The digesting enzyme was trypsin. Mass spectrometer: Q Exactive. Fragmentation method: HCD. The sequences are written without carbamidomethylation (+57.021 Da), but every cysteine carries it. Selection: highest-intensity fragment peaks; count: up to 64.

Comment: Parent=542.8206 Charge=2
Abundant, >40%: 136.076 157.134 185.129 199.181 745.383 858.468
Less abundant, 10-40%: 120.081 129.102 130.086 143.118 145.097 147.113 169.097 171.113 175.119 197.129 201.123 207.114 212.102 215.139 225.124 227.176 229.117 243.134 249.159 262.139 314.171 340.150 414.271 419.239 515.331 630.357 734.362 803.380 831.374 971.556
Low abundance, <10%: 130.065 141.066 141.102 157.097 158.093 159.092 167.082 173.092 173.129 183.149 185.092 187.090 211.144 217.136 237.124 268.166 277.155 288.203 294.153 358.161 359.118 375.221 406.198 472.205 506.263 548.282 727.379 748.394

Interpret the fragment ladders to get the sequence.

Precursor m/z 542.8206 at 2+ works out to 1083.627 Da neutral mass.

Stepping through the y ions from the C-terminus, beginning from water plus a proton (19.018):
y1 175.119: +156.101 = R
y2 288.203: +113.084 = L/I
y4 515.331: +227.128 = a gap, perhaps A + R, or L/I + N, or Q + V
y5 630.357: +115.026 = D
y6 745.383: +115.026 = D
y7 858.468: +113.085 = L/I
y8 971.556: +113.088 = L/I
Subtracting the last y ion from MH+: 113.08 = L/I

Result: LLLDD<227.128>LR, incomplete where a mass is shown. Any L could be I.

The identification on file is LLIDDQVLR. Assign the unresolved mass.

227.128 Da is QV, whose residues add up to 227.127.
Total: 1083.629 Da calculated, 1083.627 Da from the precursor.

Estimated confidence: 0.99
Fragment ions: a2 = 199.18, y7 = 858.47, y6 = 745.38, y5 = 630.36, b2 = 227.18, y4 = 515.33, y1 = 175.12, y8 = 971.56, y2 = 288.20, internal DDQ = 359.12, y1-NH3 = 158.09, y6-H2O = 727.38, internal IDDQ = 472.21